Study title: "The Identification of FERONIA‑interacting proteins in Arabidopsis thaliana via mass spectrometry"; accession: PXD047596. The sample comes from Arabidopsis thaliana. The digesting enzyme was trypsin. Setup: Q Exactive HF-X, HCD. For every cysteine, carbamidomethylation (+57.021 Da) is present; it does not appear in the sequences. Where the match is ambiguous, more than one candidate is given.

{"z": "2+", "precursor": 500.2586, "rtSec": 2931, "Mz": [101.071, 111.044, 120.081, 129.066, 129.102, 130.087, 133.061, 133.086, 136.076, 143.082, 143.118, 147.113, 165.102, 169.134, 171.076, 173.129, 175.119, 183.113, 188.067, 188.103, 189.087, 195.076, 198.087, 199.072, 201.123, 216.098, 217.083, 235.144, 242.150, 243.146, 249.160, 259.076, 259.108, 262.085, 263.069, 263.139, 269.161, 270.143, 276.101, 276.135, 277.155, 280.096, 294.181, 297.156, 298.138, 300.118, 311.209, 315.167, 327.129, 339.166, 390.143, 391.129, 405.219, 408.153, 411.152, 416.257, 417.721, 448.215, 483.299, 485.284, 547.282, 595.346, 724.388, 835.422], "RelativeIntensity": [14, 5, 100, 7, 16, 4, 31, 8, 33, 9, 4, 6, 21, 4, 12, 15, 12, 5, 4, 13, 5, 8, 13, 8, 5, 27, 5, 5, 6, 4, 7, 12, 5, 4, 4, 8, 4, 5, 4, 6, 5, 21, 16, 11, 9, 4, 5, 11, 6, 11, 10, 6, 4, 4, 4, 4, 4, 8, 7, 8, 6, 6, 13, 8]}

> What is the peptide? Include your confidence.
FQETSIFK
How sure: 0.98

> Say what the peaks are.
mz,ion
101.071,immonium Q
120.081,immonium F
129.102,y1-H2O
130.087,y1-NH3
147.113,y1
259.108,b2-NH3
276.135,b2
277.155,y2-NH3
294.181,y2
417.721,y7-H2O^2
595.346,y5
724.388,y6
835.422,y7-NH3

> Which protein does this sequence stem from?
Sorting nexin 1 (SNX1, Q9FG38), residues 148 to 155; the same sequence is also encoded elsewhere (other genes: 1).

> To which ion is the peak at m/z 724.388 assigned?
m/z 724.388 is due to y6, that is, the last 6 residues (ETSIFK), charge 1+.

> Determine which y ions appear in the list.
y1, y2, y5 and y6.

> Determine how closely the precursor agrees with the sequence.
-4.6 ppm, based on a calculated m/z of 500.2609.